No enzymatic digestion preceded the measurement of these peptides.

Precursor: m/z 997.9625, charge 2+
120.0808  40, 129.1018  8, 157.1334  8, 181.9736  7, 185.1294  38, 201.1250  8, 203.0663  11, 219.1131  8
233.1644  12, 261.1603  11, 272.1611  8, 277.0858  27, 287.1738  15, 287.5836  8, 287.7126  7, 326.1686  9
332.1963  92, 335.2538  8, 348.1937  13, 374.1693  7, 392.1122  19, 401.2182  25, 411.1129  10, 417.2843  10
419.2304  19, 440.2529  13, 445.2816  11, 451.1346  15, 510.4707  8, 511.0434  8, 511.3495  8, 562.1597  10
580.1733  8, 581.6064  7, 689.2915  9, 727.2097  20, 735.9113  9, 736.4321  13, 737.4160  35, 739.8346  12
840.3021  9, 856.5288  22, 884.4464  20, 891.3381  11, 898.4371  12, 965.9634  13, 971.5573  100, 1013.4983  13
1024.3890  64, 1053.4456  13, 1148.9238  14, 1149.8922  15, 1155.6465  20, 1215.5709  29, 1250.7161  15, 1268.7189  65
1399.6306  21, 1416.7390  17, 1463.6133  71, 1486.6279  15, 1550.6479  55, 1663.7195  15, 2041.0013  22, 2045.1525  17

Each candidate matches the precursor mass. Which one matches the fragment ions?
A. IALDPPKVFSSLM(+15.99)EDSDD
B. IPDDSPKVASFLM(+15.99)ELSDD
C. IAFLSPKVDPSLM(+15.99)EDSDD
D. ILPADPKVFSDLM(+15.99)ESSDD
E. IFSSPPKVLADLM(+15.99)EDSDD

Candidate C, IAFLSPKVDPSLM(+15.99)EDSDD.

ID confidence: almost certain, 99%
What each peak is: immonium F at 120.0808 | a2 at 157.1334 | b2 at 185.1294 | int(LS) at 201.1250 | int(DS) at 203.0663 | int(AF) at 219.1131 | int(FL-CO) at 233.1644 | int(FL) at 261.1603 | int(M(+15.99)E) at 277.0858 | b3 at 332.1963 | int(FLS) at 348.1937 | int(M(+15.99)ED) at 392.1122 | a4 at 417.2843 | int(AFLS) at 419.2304 | int(PKVD) at 440.2529 | b4 at 445.2816 | y4 at 451.1346 | y5-H2O at 562.1597 | y5 at 580.1733 | y6 at 727.2097 | y7 at 840.3021 | b8 at 856.5288 | parent-CH4SO++ at 965.9634 | b9 at 971.5573 | y9 at 1024.3890 | b11 at 1155.6465 | b12-H2O at 1250.7161 | b12 at 1268.7189 | y13-CH4SO at 1399.6306 | y13 at 1463.6133 | y14 at 1550.6479 | y15 at 1663.7195